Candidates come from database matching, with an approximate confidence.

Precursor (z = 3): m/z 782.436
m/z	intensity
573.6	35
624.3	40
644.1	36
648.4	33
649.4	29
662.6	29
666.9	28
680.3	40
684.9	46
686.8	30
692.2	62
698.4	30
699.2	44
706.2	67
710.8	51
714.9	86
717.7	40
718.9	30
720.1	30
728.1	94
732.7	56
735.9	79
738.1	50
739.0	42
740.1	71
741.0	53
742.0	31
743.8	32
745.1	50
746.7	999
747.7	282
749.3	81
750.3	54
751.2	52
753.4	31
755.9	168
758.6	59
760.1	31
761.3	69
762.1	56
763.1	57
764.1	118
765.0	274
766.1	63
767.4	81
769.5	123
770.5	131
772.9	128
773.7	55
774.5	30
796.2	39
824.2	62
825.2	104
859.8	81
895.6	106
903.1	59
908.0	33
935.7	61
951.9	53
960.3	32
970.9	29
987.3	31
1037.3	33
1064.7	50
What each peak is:
| m/z | ion |
|---|---|
| 859.8 | y17(2+) |
| 895.6 | y18(2+) +A |
| 698.4 | b9 |
| 769.5 | b10 +A |
Best hit: SAAAAALAAAPPAALPQPLPPHVDK (90%)
Calculated monoisotopic mass: 2344.2903 Da
Explained intensity: 7%
Cleavages seen: 4 of 24
Precursor neutral mass: 2344.286 Da
Residues the ladder does not order: S1-L7, P11-K25

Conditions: The sample was prepared from Pieris rapae rapae. The sample: health: wild-caught adult male. Protease used: trypsin. The spectra come from Orbitrap Fusion Lumos, and fragmentation was by CID. Fragments were measured at unit resolution, so match them within 0.5 m/z.